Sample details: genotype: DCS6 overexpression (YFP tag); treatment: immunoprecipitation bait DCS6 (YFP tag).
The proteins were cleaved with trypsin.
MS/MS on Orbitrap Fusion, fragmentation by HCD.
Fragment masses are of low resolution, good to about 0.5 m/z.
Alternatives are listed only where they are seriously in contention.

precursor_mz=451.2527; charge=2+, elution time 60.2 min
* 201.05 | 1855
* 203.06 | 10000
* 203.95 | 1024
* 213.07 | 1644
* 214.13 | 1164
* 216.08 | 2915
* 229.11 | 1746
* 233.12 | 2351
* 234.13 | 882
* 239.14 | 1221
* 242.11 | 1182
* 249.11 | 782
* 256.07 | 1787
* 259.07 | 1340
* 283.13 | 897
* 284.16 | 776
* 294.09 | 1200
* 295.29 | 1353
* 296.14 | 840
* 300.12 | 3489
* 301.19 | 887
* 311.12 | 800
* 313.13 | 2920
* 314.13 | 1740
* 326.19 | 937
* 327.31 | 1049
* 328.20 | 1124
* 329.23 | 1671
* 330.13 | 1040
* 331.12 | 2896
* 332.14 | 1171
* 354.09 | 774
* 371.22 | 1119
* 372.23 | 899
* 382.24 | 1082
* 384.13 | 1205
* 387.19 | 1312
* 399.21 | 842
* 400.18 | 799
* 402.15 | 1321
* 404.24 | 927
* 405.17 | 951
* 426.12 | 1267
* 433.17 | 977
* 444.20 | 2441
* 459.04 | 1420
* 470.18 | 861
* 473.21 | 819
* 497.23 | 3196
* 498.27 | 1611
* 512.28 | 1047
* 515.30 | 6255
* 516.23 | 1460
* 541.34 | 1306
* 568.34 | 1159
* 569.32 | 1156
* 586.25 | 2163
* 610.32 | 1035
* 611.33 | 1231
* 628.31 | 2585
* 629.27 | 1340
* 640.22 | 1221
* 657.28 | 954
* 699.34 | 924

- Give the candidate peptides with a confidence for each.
  ALDSQIAAL
Estimated probability: 95%

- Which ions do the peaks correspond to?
  203.06 [y2], 300.12 [b3], 387.19 [b4 or y4], 497.23 [b5-H2O], 515.30 [y5], 516.23 [y5 iso1], 610.32 [b6-H2O], 611.33 [b6-NH3], 628.31 [b6], 629.27 [b6 iso1], 699.34 [b7]

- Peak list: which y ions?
  y2 and y5.

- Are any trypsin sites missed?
  None present.

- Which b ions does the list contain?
  b3, b6 and b7.